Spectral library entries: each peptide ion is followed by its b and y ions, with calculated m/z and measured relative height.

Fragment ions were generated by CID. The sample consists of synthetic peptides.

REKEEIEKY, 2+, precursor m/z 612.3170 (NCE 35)
182.081,1 "y(1)"
286.151,2 "b(2)"
310.176,8 "y(2)"
393.211,1 "b(6)++"
414.246,3 "b(3)"
439.219,3 "y(3)"
457.733,4 "b(7)++"
469.745,1 "y(7)++"
521.780,100 "b(8)++"
534.266,1 "y(8)++"
543.289,3 "b(4)"
552.303,3 "y(4)"
672.331,7 "b(5)"
681.345,1 "y(5)"
785.415,18 "b(6)"
810.388,1 "y(6)"
914.458,41 "b(7)"
938.483,1 "y(7)"
1042.553,1 "b(8)"
1067.526,1 "y(8)"

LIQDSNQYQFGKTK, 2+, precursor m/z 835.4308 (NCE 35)
248.160,5 "y(2)"
355.234,6 "b(3)"
376.255,3 "y(3)"
433.277,22 "y(4)"
436.237,1 "y(7)++"
470.261,11 "b(4)"
500.267,1 "y(8)++"
557.288,6 "y(9)++"
557.293,6 "b(5)"
580.345,40 "y(5)"
600.804,23 "y(10)++"
658.318,11 "y(11)++"
671.336,6 "b(6)"
708.404,23 "y(6)"
722.347,100 "y(12)++"
762.378,6 "b(13)++"
778.889,20 "y(13)++"
799.394,11 "b(7)"
871.467,40 "y(7)"
962.458,11 "b(8)"
999.526,15 "y(8)"
1090.516,13 "b(9)"
1113.569,27 "y(9)"
1200.601,59 "y(10)"
1237.585,12 "b(10)"
1294.606,6 "b(11)"
1315.628,43 "y(11)"
1422.701,8 "b(12)"
1443.686,18 "y(12)"
1523.749,5 "b(13)"

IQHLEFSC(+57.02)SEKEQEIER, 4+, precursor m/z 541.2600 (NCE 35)
175.119,2 "y(1)"
190.108,1 "b(3)++"
209.126,1 "y(3)++"
242.150,3 "b(2)"
246.650,1 "b(4)++"
273.648,1 "y(4)++"
304.162,5 "y(2)"
311.166,7 "y(7)+++"
311.171,7 "b(5)++"
337.677,1 "y(5)++"
354.180,1 "y(8)+++"
379.209,4 "b(3)"
383.191,5 "y(9)+++"
384.706,8 "b(6)++"
402.198,1 "y(6)++"
417.246,13 "y(3)"
428.222,15 "b(7)++"
436.535,29 "y(10)+++"
453.884,3 "b(11)+++"
466.246,33 "y(7)++"
492.293,4 "b(4)"
496.898,4 "b(12)+++"
508.237,26 "b(8)++"
514.568,44 "y(12)+++"
530.767,13 "y(8)++"
546.288,5 "y(4)"
551.753,3 "b(9)++"
557.582,1 "y(13)+++"
574.283,100 "y(9)++"
582.598,9 "b(14)+++"
595.277,3 "y(14)+++"
616.274,2 "b(10)++"
620.293,1 "b(15)+++"
621.336,19 "b(5)"
640.963,13 "y(15)+++"
654.298,86 "y(10)++"
663.307,1 "b(16)+++"
674.347,3 "y(5)"
680.322,32 "b(11)++"
683.650,6 "y(16)+++"
697.814,42 "y(11)++"
744.843,3 "b(12)++"
768.404,14 "b(6)"
771.349,18 "y(12)++"
803.389,3 "y(6)"
808.872,5 "b(13)++"
835.870,2 "y(13)++"
855.436,6 "b(7)"
873.394,9 "b(14)++"
892.412,1 "y(14)++"
929.936,1 "b(15)++"
931.484,1 "y(7)"
1015.467,1 "b(8)"
1060.527,1 "y(8)"
1102.499,1 "b(9)"
1147.559,1 "y(9)"
1231.541,1 "b(10)"
1359.636,1 "b(11)"
1488.679,1 "b(12)"

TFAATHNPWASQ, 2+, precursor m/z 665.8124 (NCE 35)
234.108,36 "y(2)"
249.123,5 "b(2)"
305.146,12 "y(3)"
315.156,1 "b(6)++"
320.160,4 "b(3)"
372.177,1 "b(7)++"
391.198,2 "b(4)"
420.704,1 "b(8)++"
470.717,1 "y(8)++"
491.225,4 "y(4)"
492.245,2 "b(5)"
506.236,1 "y(9)++"
513.743,2 "b(9)++"
541.754,9 "y(10)++"
549.262,14 "b(10)++"
588.278,22 "y(5)"
592.778,14 "b(11)++"
615.289,1 "y(11)++"
629.304,6 "b(6)"
702.321,5 "y(6)"
743.347,24 "b(7)"
839.379,4 "y(7)"
840.400,6 "b(8)"
940.427,7 "y(8)"
1011.464,6 "y(9)"
1026.479,45 "b(9)"
1082.501,11 "y(10)"
1097.516,100 "b(10)"
1184.548,31 "b(11)"
1229.570,1 "y(11)"

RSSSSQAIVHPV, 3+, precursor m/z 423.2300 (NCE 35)
118.086,1 "y(1)"
166.090,1 "b(3)++"
215.139,8 "y(2)"
226.137,1 "y(4)++"
244.140,4 "b(2)"
253.122,1 "b(5)++"
282.679,18 "y(5)++"
317.151,19 "b(6)++"
318.197,19 "y(6)++"
331.172,7 "b(3)"
352.198,20 "y(3)"
352.670,67 "b(7)++"
382.227,17 "y(7)++"
409.212,100 "b(8)++"
418.204,45 "b(4)"
451.266,94 "y(4)"
458.746,12 "b(9)++"
469.259,2 "y(9)++"
505.237,21 "b(5)"
527.275,39 "b(10)++"
564.350,51 "y(5)"
575.802,13 "b(11)++"
633.295,23 "b(6)"
635.388,56 "y(6)"
704.332,33 "b(7)"
763.446,1 "y(7)"
817.416,2 "b(8)"
916.485,1 "b(9)"

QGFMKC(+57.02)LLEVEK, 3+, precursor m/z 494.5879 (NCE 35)
147.113,6 "y(1)"
186.087,1 "b(2)"
252.637,1 "y(4)++"
276.155,7 "y(2)"
296.649,2 "b(5)++"
309.179,15 "y(5)++"
333.156,4 "b(3)"
365.721,7 "y(6)++"
375.224,35 "y(3)"
433.207,9 "b(7)++"
445.736,88 "y(7)++"
464.196,6 "b(4)"
504.266,84 "y(4)"
509.784,86 "y(8)++"
554.270,3 "b(9)++"
575.304,30 "y(9)++"
592.291,6 "b(5)"
603.804,3 "b(10)++"
617.350,100 "y(5)"
648.838,34 "y(10)++"
668.325,11 "b(11)++"
677.349,19 "y(11)++"
730.435,26 "y(6)"
752.322,1 "b(6)"
865.406,1 "b(7)"
890.465,14 "y(7)"
978.490,1 "b(8)"
1018.560,1 "y(8)"
1107.533,1 "b(9)"

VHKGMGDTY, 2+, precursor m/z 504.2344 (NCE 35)
182.081,8 "y(1)"
237.135,44 "b(2)"
277.149,1 "b(5)++"
283.129,21 "y(2)"
363.174,7 "b(7)++"
365.230,4 "b(3)"
386.171,1 "y(7)++"
398.156,1 "y(3)"
413.697,38 "b(8)++"
422.251,9 "b(4)"
454.700,100 "y(8)++"
455.177,100 "y(4)"
553.292,9 "b(5)"
586.218,1 "y(5)"
610.313,4 "b(6)"
643.239,6 "y(6)"
725.340,26 "b(7)"
771.334,73 "y(7)"
826.388,9 "b(8)"
908.393,4 "y(8)"

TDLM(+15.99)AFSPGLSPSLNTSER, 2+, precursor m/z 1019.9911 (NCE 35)
304.162,1 "y(2)"
330.166,1 "b(3)"
391.194,2 "y(3)"
477.201,2 "b(4)"
492.241,3 "y(4)"
548.238,6 "b(5)"
552.288,1 "y(10)++"
606.284,8 "y(5)"
672.841,1 "y(13)++"
695.307,18 "b(6)"
719.368,6 "y(6)"
746.376,11 "y(14)++"
781.894,1 "y(15)++"
782.339,23 "b(7)"
806.400,2 "y(7)"
879.392,2 "b(8)"
903.453,55 "y(8)"
936.413,3 "b(9)"
969.467,1 "y(18)++"
990.485,58 "y(9)"
1049.497,23 "b(10)"
1103.569,4 "y(10)"
1136.529,25 "b(11)"
1160.591,5 "y(11)"
1233.582,1 "b(12)"
1257.643,100 "y(12)"
1320.614,1 "b(13)"
1344.675,56 "y(13)"
1433.698,4 "b(14)"
1491.744,10 "y(14)"
1547.741,2 "b(15)"
1562.781,7 "y(15)"
1648.789,2 "b(16)"
1735.821,1 "b(17)"
1864.863,2 "b(18)"

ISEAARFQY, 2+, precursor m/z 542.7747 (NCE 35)
182.081,16 "y(1)"
201.123,18 "b(2)"
310.140,7 "y(2)"
330.166,6 "b(3)"
378.195,1 "y(6)++"
388.208,3 "b(7)++"
401.203,15 "b(4)"
452.238,100 "b(8)++"
457.208,17 "y(3)"
472.240,6 "b(5)"
486.233,9 "y(8)++"
613.309,25 "y(4)"
628.341,32 "b(6)"
684.346,41 "y(5)"
755.383,42 "y(6)"
775.410,17 "b(7)"
884.426,50 "y(7)"
903.468,43 "b(8)"
971.458,19 "y(8)"

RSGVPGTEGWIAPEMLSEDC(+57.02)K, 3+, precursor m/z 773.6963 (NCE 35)
244.140,1 "b(2)"
249.145,1 "b(5)++"
276.110,1 "y(4)++"
301.162,1 "b(3)"
307.143,6 "y(2)"
328.180,1 "b(7)++"
376.168,1 "y(6)++"
392.701,1 "b(8)++"
400.230,11 "b(4)"
422.170,9 "y(3)"
441.688,2 "y(7)++"
497.283,4 "b(5)"
506.210,2 "y(8)++"
514.251,21 "b(10)++"
551.213,8 "y(4)"
554.736,39 "y(9)++"
570.793,60 "b(11)++"
590.255,26 "y(10)++"
606.312,100 "b(12)++"
638.245,20 "y(5)"
646.797,9 "y(11)++"
655.352,6 "b(7)"
719.360,8 "b(14)++"
739.836,5 "y(12)++"
751.329,8 "y(6)"
768.347,1 "y(13)++"
784.395,8 "b(8)"
784.880,8 "b(15)++"
832.868,2 "y(14)++"
841.416,36 "b(9)"
841.422,36 "b(16)++"
882.370,5 "y(7)"
883.392,5 "y(15)++"
884.938,5 "b(17)++"
911.903,3 "y(16)++"
949.459,16 "b(18)++"
960.429,5 "y(17)++"
1006.973,7 "b(19)++"
1009.964,4 "y(18)++"
1011.412,3 "y(8)"
1027.496,15 "b(10)"
1081.990,4 "y(20)++"
1086.988,10 "b(20)++"
1108.465,63 "y(9)"
1140.580,11 "b(11)"
1179.502,36 "y(10)"
1211.617,22 "b(12)"
1292.586,5 "y(11)"
1308.670,1 "b(13)"

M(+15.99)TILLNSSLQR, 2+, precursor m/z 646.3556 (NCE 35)
249.090,22 "b(2)"
303.178,9 "y(2)"
362.174,41 "b(3)"
409.230,1 "y(7)++"
416.262,10 "y(3)"
475.258,29 "b(4)"
503.294,21 "y(4)"
522.314,5 "y(9)++"
588.343,23 "b(5)"
590.326,30 "y(5)"
702.385,10 "b(6)"
704.369,85 "y(6)"
789.417,8 "b(7)"
817.453,77 "y(7)"
876.450,4 "b(8)"
930.537,100 "y(8)"
989.534,6 "b(9)"
1043.621,26 "y(9)"
1117.592,10 "b(10)"
1144.668,2 "y(10)"